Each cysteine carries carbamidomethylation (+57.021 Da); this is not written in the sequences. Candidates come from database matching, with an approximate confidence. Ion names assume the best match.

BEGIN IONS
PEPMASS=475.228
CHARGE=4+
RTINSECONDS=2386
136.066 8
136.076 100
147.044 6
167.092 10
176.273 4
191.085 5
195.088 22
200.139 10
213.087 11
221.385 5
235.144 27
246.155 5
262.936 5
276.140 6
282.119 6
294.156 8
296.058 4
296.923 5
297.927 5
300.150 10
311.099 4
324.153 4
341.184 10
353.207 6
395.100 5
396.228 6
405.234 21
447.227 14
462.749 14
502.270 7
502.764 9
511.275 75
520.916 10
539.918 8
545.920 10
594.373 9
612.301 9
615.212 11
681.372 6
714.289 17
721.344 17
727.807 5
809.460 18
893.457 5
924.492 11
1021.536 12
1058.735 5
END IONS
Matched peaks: 594.37 -> y4 | 809.46 -> y6 | 405.23 -> y6++ | 924.49 -> y7 | 462.75 -> y7++ | 1021.54 -> y8 | 511.28 -> y8++ | 341.18 -> y8+++ | 612.30 -> y10++ | 721.34 -> y12++ | 545.92 -> y14+++ | 353.21 -> y5-NH3++ | 396.23 -> y6-H2O++ | 502.27 -> y8-H2O++ | 502.76 -> y8-NH3++ | 235.14 -> a2 | 167.09 -> int. GH-CO | 195.09 -> int. GH | 213.09 -> int. DP | 282.12 -> int. GHS | 294.16 -> int. VGH | 136.08 -> imm(Y)
Suggested sequence: YVGHSMSDPDSQYRKK
Certainty: fairly confident
Next best: none close
Elemental formula: C81H124N24O27S; Calculated monoisotopic mass: 1896.8788 Da; Share of listed intensity explained: 71%; Backbone bonds with an ion: 7 of 15; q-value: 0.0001; Residues whose order the peaks leave open: Y1-V2, G3-H4, S5-M6, S7-D8, S11-Q12, Y13-K16

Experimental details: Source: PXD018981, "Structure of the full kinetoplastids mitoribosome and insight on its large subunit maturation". Organisms in this study: Leishmania tarentolae and Trypanosoma cruzi cruzi. Digestion was done with trypsin. The instrument was Q Exactive.